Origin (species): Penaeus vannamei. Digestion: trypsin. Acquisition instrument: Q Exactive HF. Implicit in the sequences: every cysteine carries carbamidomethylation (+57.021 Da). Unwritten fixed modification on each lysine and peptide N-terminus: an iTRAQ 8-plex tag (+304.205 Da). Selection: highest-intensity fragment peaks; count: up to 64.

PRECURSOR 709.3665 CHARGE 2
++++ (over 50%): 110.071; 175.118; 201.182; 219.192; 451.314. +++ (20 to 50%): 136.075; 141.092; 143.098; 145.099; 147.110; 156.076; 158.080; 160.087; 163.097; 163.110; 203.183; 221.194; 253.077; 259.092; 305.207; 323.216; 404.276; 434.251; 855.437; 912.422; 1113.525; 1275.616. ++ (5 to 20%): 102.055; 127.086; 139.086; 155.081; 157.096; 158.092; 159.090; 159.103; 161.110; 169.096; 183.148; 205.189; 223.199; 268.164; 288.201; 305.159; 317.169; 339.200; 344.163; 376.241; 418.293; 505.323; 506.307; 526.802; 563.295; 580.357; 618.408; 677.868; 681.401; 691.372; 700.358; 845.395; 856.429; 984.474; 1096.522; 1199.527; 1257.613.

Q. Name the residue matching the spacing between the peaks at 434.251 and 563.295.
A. They sit 129.044 apart, and that matches glutamate (E) (residue mass 129.043).

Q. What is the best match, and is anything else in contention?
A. EEGYELAFR
Confidence: 99%
Other possibilities: n/a

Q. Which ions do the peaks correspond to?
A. 175.12 y1, 136.08 immonium Y, 434.25 b1, 855.44 y7, 912.42 b5, 506.31 y4, 984.47 y8, 102.06 immonium E, 305.16 y2-NH3, 158.09 y1-NH3, 563.30 b2, 700.36 p-H2O 2+

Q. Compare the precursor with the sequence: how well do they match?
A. m/z (calc) = 709.3669; error = -0.5 ppm.

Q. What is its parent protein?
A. Protein crumbs (C7M84_011261, A0A3R7Q7F1), residues 1259 to 1267.

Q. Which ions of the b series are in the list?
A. b1, b2 and b5.